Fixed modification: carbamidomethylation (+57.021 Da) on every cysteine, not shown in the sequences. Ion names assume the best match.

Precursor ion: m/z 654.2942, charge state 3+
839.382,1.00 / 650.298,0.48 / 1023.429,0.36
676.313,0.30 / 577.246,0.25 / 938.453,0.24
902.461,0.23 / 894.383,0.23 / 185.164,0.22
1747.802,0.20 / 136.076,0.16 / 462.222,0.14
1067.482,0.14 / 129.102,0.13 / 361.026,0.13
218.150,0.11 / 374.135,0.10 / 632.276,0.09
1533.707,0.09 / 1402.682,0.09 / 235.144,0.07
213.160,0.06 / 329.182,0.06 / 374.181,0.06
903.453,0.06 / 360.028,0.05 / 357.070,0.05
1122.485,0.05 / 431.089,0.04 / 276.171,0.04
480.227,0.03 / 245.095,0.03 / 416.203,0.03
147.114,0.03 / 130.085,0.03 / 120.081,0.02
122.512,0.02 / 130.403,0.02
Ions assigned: 147.114 y1 +K, 218.150 y2 +A, 462.222 y4 +DE, 577.246 y5 +D, 676.313 y6 +V, 839.382 y7 +Y, 938.453 y8 +V, 1067.482 y9 +E, 276.171 b2 +KF, 650.298 b5 +MQD, 374.181 b6^2+ +P, 894.383 b7 +M(ox), 1023.429 b8 +E, 1122.485 b9 +V, 129.102 y1-H2O, 130.085 y1-NH3, 329.182 y3-H2O, 632.276 b5-H2O, 245.095 int. PM(ox), 120.081 imm. F, 136.076 imm. Y
Proposed sequence: KFMQDPM(ox)EVYVDDEAK
Probability: 0.98
Also possible: none
Modifications: oxidation on M7; Formula: C85H129N19O30S2; Monoisotopic mass: 1959.8594 Da; Error: +0.7 ppm; Protein: RNA helicase (LOC118274820, A0A2H1VKS8); Residues: 239-254; Residues whose order the peaks leave open: K1-F2, M3-D5, D13-E14

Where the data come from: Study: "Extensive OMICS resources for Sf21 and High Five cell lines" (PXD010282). The study's record names Spodoptera frugiperda and Trichoplusia ni. Recorded for this sample: strain: High Five; material: cells; extract: tryptic peptides, high pH reversed-phase prefractionated; method: MaxQuant Andromeda peak list, HCD FTMS. Enzyme used for proteolysis: trypsin. Where isotope peaks gave a fragment's charge, it was converted to its singly charged m/z.